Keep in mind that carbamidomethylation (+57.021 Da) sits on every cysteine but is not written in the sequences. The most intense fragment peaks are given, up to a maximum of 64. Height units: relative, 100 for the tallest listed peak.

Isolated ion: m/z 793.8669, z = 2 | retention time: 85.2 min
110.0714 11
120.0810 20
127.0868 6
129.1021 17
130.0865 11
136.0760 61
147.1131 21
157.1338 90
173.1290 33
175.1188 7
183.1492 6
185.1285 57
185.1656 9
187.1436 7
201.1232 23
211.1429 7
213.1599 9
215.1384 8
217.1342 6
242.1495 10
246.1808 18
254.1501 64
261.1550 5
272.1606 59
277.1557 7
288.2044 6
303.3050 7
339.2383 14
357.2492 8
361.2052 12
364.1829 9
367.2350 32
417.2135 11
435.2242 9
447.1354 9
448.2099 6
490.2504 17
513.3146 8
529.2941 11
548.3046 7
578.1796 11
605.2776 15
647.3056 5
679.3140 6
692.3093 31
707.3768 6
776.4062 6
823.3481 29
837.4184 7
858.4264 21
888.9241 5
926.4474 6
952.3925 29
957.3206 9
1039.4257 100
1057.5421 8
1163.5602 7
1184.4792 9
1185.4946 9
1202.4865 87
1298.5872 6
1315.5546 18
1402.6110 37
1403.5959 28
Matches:
1) AISLYSEMSDEDVK (confidence 0.99)
Chemical formula: C67H107N15O27S
Mass error: +0.7 ppm
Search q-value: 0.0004
Observed mass: 1585.719 Da
Cleavage: one end was not made by the enzyme
Stretches of unproven order: A1-I2
Marked peaks: y1-H2O at 129.1021, y1-NH3 at 130.0865, immonium Y at 136.0760, y1 at 147.1131, a2 at 157.1338, int(IS-CO) at 173.1290, b2 at 185.1285, int(IS) at 201.1232, y2 at 246.1808, b3-H2O at 254.1501, b3 at 272.1606, int(LY) at 277.1557, y3 at 361.2052, b4-H2O at 367.2350, int(SDED) at 447.1354, y4 at 490.2504, b5 at 548.3046, y5 at 605.2776, y6 at 692.3093, y7 at 823.3481, y8 at 952.3925, y9 at 1039.4257, y10-H2O at 1184.4792, y10 at 1202.4865, y12 at 1402.6110

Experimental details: Cleaved with trypsin. Fragmentation used: HCD.